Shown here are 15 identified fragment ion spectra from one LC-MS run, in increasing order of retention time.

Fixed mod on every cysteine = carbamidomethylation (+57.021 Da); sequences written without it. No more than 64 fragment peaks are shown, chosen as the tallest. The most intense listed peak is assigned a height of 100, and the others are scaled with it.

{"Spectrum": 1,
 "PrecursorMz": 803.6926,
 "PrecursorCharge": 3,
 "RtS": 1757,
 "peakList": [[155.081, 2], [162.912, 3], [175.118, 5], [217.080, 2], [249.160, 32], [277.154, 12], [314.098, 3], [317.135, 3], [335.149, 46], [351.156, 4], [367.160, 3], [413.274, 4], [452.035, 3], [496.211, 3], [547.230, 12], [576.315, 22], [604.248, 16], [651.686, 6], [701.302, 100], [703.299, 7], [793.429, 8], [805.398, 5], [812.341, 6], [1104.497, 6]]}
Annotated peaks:
  175.118 y1 +R
  335.149 y2 +C
  547.230 y4 +PD
  604.248 y5 +G
  701.302 y6 +P
  351.156 y6++
  277.154 b2 +YL
  217.080 y3-NH3++
  812.341 y7-NH3
  249.160 a2
  155.081 internal-PG
  367.160 internal-PGPD
Call: YLATDKDGNVTADSEQPGPDCR [0.90]
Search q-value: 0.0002
Observed mass: 2408.056 Da
Order taken from the database: Y1-L2, A3-Q16, P19-D20

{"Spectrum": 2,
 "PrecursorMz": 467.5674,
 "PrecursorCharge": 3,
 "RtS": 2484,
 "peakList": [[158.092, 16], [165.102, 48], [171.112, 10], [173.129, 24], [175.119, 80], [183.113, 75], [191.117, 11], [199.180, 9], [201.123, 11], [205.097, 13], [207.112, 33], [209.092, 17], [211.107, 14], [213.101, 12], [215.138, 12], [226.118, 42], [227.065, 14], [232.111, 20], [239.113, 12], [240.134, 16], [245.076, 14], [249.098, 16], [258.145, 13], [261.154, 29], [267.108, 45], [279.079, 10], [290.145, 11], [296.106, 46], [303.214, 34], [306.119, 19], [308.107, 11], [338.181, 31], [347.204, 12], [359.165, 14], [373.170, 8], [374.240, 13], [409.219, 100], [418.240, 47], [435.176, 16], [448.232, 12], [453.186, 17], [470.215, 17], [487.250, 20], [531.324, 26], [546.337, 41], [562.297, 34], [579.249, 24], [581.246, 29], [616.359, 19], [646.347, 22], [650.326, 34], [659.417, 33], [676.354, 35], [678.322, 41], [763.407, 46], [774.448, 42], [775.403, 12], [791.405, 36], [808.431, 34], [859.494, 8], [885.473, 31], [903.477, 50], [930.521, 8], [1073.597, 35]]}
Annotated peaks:
  261.154 y2 +NK
  374.240 y3 +L
  616.359 y5 +EL
  859.494 y7 +DK
  930.521 y8 +A
  308.107 b2 +FC
Call: FCYADKELLNK [0.90]
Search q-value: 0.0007
Observed mass: 1399.680 Da
Order taken from the database: F1-C2, D5-K6, E7-L8, N10-K11

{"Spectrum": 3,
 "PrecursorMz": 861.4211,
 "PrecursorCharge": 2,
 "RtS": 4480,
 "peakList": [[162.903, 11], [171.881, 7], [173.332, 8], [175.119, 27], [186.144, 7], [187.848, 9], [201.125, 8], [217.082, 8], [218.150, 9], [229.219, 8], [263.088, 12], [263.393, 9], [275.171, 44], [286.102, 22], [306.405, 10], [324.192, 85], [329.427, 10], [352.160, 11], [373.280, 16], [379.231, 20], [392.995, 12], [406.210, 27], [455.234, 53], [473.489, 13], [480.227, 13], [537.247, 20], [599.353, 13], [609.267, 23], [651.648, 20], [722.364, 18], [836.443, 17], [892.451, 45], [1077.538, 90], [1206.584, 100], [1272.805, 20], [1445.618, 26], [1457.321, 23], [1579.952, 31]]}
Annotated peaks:
  175.119 y1 +R
  480.227 y4 +SSM
  609.267 y5 +E
  722.364 y6 +L
  892.451 y8 +GL
  1077.538 y10 +GQ
  1206.584 y11 +E
Call: ITDSVEGQGLLESSMR [0.90]
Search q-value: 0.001
Observed mass: 1720.828 Da
Order taken from the database: I1-V5, G7-Q8, G9-L10, S13-M15

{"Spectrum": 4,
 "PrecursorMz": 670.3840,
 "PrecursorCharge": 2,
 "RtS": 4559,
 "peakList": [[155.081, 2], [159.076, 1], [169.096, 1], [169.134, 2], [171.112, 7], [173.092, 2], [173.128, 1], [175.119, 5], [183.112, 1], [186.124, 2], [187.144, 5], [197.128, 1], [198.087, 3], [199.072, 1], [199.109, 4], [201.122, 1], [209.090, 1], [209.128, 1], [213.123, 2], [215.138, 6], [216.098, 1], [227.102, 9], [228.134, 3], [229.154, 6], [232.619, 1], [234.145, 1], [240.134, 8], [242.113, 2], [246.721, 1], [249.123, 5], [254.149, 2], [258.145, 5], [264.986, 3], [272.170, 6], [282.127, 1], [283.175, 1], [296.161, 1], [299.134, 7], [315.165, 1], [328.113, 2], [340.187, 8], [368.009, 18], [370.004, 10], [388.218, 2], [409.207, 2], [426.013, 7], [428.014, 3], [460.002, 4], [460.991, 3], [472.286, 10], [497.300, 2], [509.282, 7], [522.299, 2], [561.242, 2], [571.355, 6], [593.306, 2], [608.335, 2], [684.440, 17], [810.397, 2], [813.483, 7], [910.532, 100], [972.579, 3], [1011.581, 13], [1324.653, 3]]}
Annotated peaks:
  175.119 y1 +R
  272.170 y2 +P
  472.286 y4 +SL
  571.355 y5 +V
  684.440 y6 +L
  813.483 y7 +E
  910.532 y8 +P
  1011.581 y9 +T
  171.112 b2 +LG
  258.145 b3 +S
  240.134 b3-H2O
  155.081 internal-AT-H2O
  159.076 internal-SA
  173.092 internal-AT
  173.128 internal-SL-CO
  183.112 internal-SL-H2O
  198.087 internal-GSA-H2O
  199.109 internal-TP
  201.122 internal-SL
  209.090 internal-PE-H2O
  216.098 internal-GSA
  227.102 internal-PE
  340.187 internal-PEL
Call: LGSATPELVSLPR [0.99]
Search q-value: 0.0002
Observed mass: 1338.753 Da
Order taken from the database: L1-G2, S10-L11

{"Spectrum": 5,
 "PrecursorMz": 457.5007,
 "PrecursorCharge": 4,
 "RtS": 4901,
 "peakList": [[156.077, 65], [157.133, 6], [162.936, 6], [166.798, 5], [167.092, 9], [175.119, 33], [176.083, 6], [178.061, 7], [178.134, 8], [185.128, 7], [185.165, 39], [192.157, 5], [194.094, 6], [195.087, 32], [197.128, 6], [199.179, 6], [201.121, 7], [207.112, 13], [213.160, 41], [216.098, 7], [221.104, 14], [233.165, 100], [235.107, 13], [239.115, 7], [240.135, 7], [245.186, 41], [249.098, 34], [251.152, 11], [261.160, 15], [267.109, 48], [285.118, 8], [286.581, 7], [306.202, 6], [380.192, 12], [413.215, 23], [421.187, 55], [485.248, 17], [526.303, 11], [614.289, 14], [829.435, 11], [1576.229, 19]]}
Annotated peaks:
  156.077 y1 +H
  285.118 y2 +E
  413.215 y3 +K
  207.112 y3++
  526.303 y4 +I
  485.248 y8++
  261.160 b2 +LF
  267.109 y2-H2O
  233.165 a2
  380.192 internal-LHE
Call: LFIAYLHEVSQIKEH [0.90]
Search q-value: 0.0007
Observed mass: 1825.974 Da
Order taken from the database: L1-F2, I3-H7, E8-Q11

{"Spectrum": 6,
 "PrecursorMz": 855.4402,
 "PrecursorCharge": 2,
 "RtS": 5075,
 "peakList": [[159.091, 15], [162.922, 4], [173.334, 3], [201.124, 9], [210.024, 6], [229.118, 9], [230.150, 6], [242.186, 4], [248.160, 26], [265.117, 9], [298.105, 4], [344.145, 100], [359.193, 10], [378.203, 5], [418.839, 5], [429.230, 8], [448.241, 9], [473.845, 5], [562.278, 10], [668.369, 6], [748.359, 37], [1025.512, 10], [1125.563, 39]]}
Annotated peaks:
  248.160 y2 +TK
  448.241 y4 +AE
  562.278 y5 +N
  748.359 y6 +W
  1125.563 y9 +TYL
  229.118 b2 +ID
  344.145 b3 +D
  230.150 y2-H2O
  359.193 y3-H2O
  668.369 b6-H2O
  201.124 a2
  242.186 internal-LK
  265.117 internal-TY
  378.203 internal-TYL
  159.091 W immonium
Call: IDDLKTYLWNAETK [0.99]
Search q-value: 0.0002
Observed mass: 1708.866 Da
Order taken from the database: I1-D2, L4-K5, T6-L8, A11-E12, T13-K14

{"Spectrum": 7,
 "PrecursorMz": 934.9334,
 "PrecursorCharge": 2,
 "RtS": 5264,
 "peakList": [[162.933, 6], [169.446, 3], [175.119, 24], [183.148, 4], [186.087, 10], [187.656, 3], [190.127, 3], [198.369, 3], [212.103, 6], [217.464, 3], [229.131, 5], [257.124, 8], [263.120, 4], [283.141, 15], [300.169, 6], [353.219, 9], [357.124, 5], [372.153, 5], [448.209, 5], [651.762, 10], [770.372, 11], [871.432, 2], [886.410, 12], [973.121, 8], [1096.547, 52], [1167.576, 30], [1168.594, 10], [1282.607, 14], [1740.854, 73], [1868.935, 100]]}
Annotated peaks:
  175.119 y1 +R
  886.410 y7
  1096.547 y9 +PI
  1167.576 y10 +A
  1282.607 y11 +D
  186.087 b3 +GGA
  257.124 b4 +A
  229.131 a4
Call: GGAAAQMDAPISQFYADR [0.90]
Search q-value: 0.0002
Observed mass: 1867.852 Da
Order taken from the database: G1-A3, A5-M7, P10-I11, S12-D17

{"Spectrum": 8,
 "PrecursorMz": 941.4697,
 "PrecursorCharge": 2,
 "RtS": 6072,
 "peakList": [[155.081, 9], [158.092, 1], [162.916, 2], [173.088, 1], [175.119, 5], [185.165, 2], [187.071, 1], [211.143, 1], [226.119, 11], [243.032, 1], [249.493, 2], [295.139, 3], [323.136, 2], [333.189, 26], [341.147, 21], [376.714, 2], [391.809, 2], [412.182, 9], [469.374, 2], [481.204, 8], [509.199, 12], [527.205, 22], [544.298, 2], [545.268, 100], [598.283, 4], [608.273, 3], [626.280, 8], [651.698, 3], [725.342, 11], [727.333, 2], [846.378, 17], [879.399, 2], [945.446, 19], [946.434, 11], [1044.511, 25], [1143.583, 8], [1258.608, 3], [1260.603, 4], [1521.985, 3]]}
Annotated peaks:
  175.119 y1 +R
  333.189 y3 +AS
  545.268 y5 +PD
  846.378 y7 +WD
  945.446 y8 +V
  1044.511 y9 +V
  1143.583 y10 +V
  1258.608 y11 +D
  158.092 y1-NH3
  185.165 a2
  155.081 internal-PG
  187.071 internal-AD
  226.119 internal-PGA
  341.147 internal-PGAD
  412.182 internal-PGADA
Call: IVPGADADVVVWDPDASR [0.90]
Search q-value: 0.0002
Observed mass: 1880.925 Da
Order taken from the database: I1-A7, W12-D13, P14-D15, A16-S17

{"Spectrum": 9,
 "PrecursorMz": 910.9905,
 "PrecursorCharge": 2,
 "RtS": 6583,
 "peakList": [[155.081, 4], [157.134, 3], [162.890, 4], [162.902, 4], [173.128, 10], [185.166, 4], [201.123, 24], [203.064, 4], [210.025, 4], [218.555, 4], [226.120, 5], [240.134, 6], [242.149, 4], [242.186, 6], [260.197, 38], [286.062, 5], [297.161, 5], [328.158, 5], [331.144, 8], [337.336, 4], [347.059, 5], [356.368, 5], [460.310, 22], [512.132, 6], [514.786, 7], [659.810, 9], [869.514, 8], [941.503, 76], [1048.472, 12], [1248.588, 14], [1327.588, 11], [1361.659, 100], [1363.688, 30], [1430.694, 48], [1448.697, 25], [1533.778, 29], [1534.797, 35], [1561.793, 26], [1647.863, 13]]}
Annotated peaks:
  260.197 y2 +LK
  460.310 y4 +SL
  201.123 b2 +LS
  941.503 b9
  1361.659 b13
  1448.697 b14 +S
  1561.793 b15 +L
  242.186 y2-H2O
  1430.694 b14-H2O
  173.128 a2
  1533.778 a15
  203.064 internal-DS
Call: LSLGGERLDFSADSLLK [0.90]
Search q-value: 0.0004
Observed mass: 1819.966 Da
Order taken from the database: L1-S2, L3-D9, F10-D13, L16-K17

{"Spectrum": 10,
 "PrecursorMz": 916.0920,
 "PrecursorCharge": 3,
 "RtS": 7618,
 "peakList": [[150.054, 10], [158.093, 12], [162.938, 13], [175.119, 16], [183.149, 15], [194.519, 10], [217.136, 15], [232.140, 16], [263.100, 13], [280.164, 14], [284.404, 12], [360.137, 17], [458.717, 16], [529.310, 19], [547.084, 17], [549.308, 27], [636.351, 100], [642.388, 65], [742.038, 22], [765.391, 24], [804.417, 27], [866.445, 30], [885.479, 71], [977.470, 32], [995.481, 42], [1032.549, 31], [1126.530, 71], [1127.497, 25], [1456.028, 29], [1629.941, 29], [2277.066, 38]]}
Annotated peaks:
  175.119 y1 +R
  232.140 y2 +G
  549.308 y5 +GLF
  636.351 y6 +S
  765.391 y7 +E
  866.445 y8 +T
  995.481 y9 +E
  1126.530 y10 +M
  158.093 y1-NH3
  977.470 y9-H2O
Call: LRGEDNFGSTATEELMETESGLFGR [0.90]
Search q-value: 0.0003
Observed mass: 2745.254 Da
Order taken from the database: L1-L15, G21-F23

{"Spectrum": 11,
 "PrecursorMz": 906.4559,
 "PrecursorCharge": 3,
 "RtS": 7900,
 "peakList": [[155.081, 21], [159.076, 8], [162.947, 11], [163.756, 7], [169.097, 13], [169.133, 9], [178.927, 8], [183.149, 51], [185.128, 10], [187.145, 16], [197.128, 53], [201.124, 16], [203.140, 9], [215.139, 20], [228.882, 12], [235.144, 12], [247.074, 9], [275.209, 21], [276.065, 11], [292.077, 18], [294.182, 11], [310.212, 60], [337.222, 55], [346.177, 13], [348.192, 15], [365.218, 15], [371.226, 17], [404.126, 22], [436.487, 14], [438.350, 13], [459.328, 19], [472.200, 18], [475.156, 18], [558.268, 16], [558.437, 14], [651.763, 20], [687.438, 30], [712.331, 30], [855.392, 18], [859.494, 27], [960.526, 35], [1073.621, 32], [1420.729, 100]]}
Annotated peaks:
  275.209 y2 +KK
  459.328 y4 +AL
  687.438 y6 +LD
  859.494 y8 +GD
  960.526 y9 +T
  1073.621 y10 +L
  1420.729 y13 +TMD
  215.139 b2 +LT
  197.128 b2-H2O
  310.212 b3-H2O
  187.145 a2
  155.081 internal-PG
  159.076 internal-TG
  169.097 internal-AP
  185.128 internal-AL
  247.074 internal-MD
  276.065 internal-CD
  292.077 internal-MC
  346.177 internal-TLM
  365.218 internal-PGPI
  404.126 internal-CDQ
Call: LTLMCDQAPGPITMDLTGDLDALKK [0.90]
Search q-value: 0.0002
Observed mass: 2716.346 Da
Order taken from the database: L1-T2, L3-I12, T13-D15, G18-D19, L20-D21, A22-L23

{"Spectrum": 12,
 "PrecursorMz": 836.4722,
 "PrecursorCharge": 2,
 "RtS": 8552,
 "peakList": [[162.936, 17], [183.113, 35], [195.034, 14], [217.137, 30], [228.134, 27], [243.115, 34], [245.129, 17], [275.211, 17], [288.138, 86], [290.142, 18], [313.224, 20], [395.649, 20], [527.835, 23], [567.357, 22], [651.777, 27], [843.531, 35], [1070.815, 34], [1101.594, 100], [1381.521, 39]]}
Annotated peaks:
  275.211 y2 +KK
  843.531 y7
  1101.594 y9 +EE
  288.138 b3 +GVM
Call: GVMLAVEEVINELKK [0.90]
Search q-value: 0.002
Observed mass: 1670.930 Da
Order taken from the database: G1-M3, L4-V6, V9-L13

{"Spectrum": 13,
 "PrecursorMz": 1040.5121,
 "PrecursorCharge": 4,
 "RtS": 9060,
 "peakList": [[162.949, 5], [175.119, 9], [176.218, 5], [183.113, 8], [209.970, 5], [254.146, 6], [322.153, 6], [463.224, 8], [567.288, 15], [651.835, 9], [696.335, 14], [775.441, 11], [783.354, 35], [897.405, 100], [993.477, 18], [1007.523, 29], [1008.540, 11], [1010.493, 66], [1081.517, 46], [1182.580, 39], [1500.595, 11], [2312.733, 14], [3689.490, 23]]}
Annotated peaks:
  175.119 y1 +R
  567.288 y5
  696.335 y6 +E
  783.354 y7 +S
  897.405 y8 +N
  1010.493 y9 +L
  1081.517 y10 +A
  1182.580 y11 +T
  775.441 b8
  1007.523 b10 +TM
  463.224 y4-NH3
  993.477 y9-NH3
  322.153 internal-PSH
Call: AALPSHVVTMLDNFPTNLHPMSQFSAAVTALNSESSFAR [0.90]
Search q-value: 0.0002
Observed mass: 4158.019 Da
Order taken from the database: A1-V8, T9-M10, L11-V28, S35-A38

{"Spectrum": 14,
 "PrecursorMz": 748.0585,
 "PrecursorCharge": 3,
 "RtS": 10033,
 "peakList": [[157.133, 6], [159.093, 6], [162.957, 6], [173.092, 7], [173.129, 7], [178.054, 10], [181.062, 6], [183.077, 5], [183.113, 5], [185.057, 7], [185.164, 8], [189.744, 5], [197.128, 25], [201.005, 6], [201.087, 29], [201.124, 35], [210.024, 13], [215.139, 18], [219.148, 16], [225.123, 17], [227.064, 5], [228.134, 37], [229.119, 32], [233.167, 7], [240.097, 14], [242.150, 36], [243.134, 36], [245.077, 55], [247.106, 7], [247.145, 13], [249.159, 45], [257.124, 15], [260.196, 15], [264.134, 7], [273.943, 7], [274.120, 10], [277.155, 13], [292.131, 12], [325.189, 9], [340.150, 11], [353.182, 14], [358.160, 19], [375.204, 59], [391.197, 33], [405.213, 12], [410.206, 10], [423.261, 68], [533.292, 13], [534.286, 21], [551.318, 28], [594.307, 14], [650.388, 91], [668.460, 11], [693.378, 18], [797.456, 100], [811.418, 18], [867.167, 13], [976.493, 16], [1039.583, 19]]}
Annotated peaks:
  260.196 y2 +IK
  423.261 y3 +Y
  551.318 y4 +Q
  650.388 y5 +V
  797.456 y6 +F
  1039.583 y8 +EL
  277.155 b2 +YL
  405.213 b3 +Q
  249.159 a2
  340.150 internal-EID-H2O
  358.160 internal-EID
  375.204 internal-FVQ
  391.197 internal-VQY
Call: YLQQLEAEIDELFVQYIK [0.90]
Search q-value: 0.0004
Observed mass: 2241.154 Da
Order taken from the database: Y1-L2, Q4-D10, E11-L12, I17-K18

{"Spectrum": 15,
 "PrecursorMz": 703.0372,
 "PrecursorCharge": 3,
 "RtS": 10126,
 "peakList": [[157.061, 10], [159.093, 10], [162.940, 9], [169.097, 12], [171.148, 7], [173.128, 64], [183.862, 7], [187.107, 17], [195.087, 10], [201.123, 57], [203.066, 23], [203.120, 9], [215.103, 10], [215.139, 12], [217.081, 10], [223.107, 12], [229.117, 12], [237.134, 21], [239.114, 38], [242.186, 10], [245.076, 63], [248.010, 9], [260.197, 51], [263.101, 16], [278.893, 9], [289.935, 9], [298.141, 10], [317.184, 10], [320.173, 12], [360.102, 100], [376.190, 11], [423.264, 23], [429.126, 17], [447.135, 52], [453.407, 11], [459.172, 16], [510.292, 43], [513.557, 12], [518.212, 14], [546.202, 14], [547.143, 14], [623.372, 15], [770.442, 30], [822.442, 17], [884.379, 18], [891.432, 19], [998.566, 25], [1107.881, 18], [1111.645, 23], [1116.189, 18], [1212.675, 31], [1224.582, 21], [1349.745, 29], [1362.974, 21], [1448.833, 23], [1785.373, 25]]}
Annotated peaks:
  260.197 y2 +LK
  423.264 y3 +Y
  510.292 y4 +S
  623.372 y5 +L
  770.442 y6 +F
  998.566 y8 +ID
  1111.645 y9 +I
  1212.675 y10 +T
  1349.745 y11 +H
  1448.833 y12 +V
  201.123 b2 +IS
  242.186 y2-H2O
  298.141 b3-H2O
  173.128 a2
  360.102 internal-DED
  447.135 internal-SDED
  459.172 internal-DEDV
Call: ISDEDVVHTIIDFLSYLK [0.99]
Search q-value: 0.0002
Observed mass: 2106.090 Da
Order taken from the database: I1-S2, D3-V6, I11-D12, L17-K18

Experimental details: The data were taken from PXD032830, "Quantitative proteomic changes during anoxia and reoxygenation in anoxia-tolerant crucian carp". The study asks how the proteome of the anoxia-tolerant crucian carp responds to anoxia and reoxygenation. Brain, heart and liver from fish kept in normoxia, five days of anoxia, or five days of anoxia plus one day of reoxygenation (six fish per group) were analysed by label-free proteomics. Recorded for this sample: organism: Carassius carassius. Proteins were subjected to digestion with trypsin. The mass spectrometer was Q Exactive.